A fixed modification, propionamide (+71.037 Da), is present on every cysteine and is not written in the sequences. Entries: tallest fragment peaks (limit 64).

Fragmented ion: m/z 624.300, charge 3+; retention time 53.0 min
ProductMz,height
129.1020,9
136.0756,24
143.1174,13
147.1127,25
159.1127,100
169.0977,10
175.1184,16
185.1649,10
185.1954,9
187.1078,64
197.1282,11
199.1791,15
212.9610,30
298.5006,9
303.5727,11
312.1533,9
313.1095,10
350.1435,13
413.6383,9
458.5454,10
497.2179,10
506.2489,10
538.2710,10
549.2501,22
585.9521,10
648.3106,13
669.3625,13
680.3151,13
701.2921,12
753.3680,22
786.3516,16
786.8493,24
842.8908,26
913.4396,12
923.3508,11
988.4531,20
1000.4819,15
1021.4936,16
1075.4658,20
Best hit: SVLPDHFSPENVN(deam)DTAK
Probability correct: 80%
Alternative assignments: something else 20%
Observed mass: 1869.878 Da
Fragment annotation: 129.10 y1-H2O | 147.11 y1 | 159.11 a2 | 169.10 b2-H2O | 187.11 b2 | 350.14 internal PDH | 549.25 y5 | 648.31 y6 | 680.32 y12²⁺ | 786.35 y14²⁺ | 786.85 y14²⁺ iso1 | 842.89 y15²⁺ | 988.45 y9

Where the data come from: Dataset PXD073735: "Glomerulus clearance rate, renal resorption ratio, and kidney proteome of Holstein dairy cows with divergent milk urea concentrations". The sample material stems from Bos taurus. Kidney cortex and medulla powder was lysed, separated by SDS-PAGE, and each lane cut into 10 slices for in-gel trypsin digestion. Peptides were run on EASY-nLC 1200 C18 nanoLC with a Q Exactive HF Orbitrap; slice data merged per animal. Sample details: strain: German Holstein; material: kidney cortex and medulla; medium: total mixed ration, 15% crude protein. Proteolysis: trypsin. What were the spectra measured on? Q Exactive HF.